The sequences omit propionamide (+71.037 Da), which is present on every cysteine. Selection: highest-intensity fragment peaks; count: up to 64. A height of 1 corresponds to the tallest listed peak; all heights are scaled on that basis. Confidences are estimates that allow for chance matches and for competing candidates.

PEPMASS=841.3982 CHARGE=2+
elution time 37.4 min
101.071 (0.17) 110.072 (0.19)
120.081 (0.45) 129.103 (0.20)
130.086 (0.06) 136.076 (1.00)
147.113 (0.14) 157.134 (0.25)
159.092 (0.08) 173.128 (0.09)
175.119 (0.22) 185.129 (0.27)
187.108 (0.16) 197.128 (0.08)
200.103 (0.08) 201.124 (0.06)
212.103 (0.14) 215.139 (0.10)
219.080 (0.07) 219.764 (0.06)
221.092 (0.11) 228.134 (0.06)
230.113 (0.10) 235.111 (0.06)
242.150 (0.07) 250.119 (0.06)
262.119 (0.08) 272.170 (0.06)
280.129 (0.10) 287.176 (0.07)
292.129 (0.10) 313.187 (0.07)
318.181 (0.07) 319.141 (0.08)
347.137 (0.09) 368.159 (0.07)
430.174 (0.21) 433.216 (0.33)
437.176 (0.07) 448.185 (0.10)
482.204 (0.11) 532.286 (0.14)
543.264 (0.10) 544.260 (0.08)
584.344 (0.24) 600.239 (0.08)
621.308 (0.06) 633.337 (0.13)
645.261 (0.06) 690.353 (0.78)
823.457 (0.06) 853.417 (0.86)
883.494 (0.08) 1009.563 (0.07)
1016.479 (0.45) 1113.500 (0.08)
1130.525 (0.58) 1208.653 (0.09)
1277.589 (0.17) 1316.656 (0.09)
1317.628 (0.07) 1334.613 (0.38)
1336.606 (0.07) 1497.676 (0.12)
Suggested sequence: LAYGFNYYGTVGSNR
Match probability: 0.90
Modified residues: none; Formula: C77H108N20O23; Calculated monoisotopic mass: 1680.7896 Da; Precursor mass error: -4.6 ppm; Cleavages seen: 11 of 14; Precursor neutral mass: 1680.782 Da; Residues whose order the peaks leave open: L1-A2, G12-N14
Annotation:
101.071 (0.17)[none] 110.072 (0.19)[none]
120.081 (0.45)[imm(F)] 129.103 (0.20)[none]
130.086 (0.06)[none] 136.076 (1.00)[imm(Y)]
147.113 (0.14)[none] 157.134 (0.25)[a2]
159.092 (0.08)[none] 173.128 (0.09)[internal-TV-CO]
175.119 (0.22)[y1] 185.129 (0.27)[b2]
187.108 (0.16)[none] 197.128 (0.08)[none]
200.103 (0.08)[none] 201.124 (0.06)[internal-TV]
212.103 (0.14)[none] 215.139 (0.10)[none]
219.080 (0.07)[none] 219.764 (0.06)[none]
221.092 (0.11)[internal-YG] 228.134 (0.06)[none]
230.113 (0.10)[none] 235.111 (0.06)[none]
242.150 (0.07)[none] 250.119 (0.06)[none]
262.119 (0.08)[internal-FN] 272.170 (0.06)[none]
280.129 (0.10)[none] 287.176 (0.07)[none]
292.129 (0.10)[internal-AYG] 313.187 (0.07)[none]
318.181 (0.07)[none] 319.141 (0.08)[internal-GFN]
347.137 (0.09)[none] 368.159 (0.07)[internal-YGF]
430.174 (0.21)[none] 433.216 (0.33)[y4]
437.176 (0.07)[none] 448.185 (0.10)[none]
482.204 (0.11)[internal-YGFN] 532.286 (0.14)[y5]
543.264 (0.10)[none] 544.260 (0.08)[none]
584.344 (0.24)[none] 600.239 (0.08)[none]
621.308 (0.06)[none] 633.337 (0.13)[y6]
645.261 (0.06)[none] 690.353 (0.78)[y7]
823.457 (0.06)[none] 853.417 (0.86)[y8]
883.494 (0.08)[none] 1009.563 (0.07)[none]
1016.479 (0.45)[y9] 1113.500 (0.08)[y10-NH3]
1130.525 (0.58)[y10] 1208.653 (0.09)[none]
1277.589 (0.17)[y11] 1316.656 (0.09)[none]
1317.628 (0.07)[none] 1334.613 (0.38)[y12]
1336.606 (0.07)[none] 1497.676 (0.12)[y13]

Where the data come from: Digestion protease: trypsin. Tandem mass spectra were obtained on Q Exactive.